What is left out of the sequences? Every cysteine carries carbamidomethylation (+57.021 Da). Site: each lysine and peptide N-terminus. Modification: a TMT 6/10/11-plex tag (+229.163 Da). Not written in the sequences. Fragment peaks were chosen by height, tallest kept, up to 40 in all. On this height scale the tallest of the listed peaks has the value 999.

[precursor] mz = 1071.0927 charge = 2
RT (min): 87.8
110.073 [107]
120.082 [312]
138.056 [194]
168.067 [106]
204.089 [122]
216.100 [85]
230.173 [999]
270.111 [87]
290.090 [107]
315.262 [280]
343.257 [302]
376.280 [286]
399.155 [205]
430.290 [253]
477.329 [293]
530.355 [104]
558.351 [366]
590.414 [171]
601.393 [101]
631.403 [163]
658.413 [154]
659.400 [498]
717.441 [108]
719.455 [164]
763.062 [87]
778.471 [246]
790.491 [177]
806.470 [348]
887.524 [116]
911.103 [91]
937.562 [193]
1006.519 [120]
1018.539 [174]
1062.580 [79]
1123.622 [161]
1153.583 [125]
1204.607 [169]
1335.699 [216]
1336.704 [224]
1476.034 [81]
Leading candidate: LSQTFPN[Deamidated]ADFAEITK
Match confidence: confident
Also possible: none
Molecular formula: C92[13C]8H155N19[15N]2O30; Calculated mass: 2140.1458 Da; Precursor error: +11.7 ppm; Matched intensity: 79%; Bonds covered: 12 of 14; Protein: Albumin (Alb, P07724); Protein positions: 243-257; Measured neutral mass: 2140.171 Da; Order not shown by the fragments: P6-N7, A8-D9
Interpreted peaks: 376.280 = y1, 477.329 = y2, 590.414 = y3, 719.455 = y4, 790.491 = y5, 937.562 = y6, 1123.622 = y8, 1335.699 = y10, 343.257 = b1, 430.290 = b2, 558.351 = b3, 659.400 = b4, 806.470 = b5, 1018.539 = b7, 1204.607 = b9, 315.262 = a1, 530.355 = a3, 631.403 = a4, 778.471 = a5, 1062.580 = prec-NH3 2+, 216.100 = SQ internal, 399.155 = PN[Deamidated]AD internal, 120.082 = imm. F, 230.173 = tag ion, 1336.704 = y10 13C

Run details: Conditions of this sample: organism: Mus musculus; material: skin; treatment: vehicle (propylene glycol, ethanol, water); time: 1 week; fraction: 4. Enzyme used for proteolysis: trypsin. Fragmentation: HCD; instrument: Q Exactive.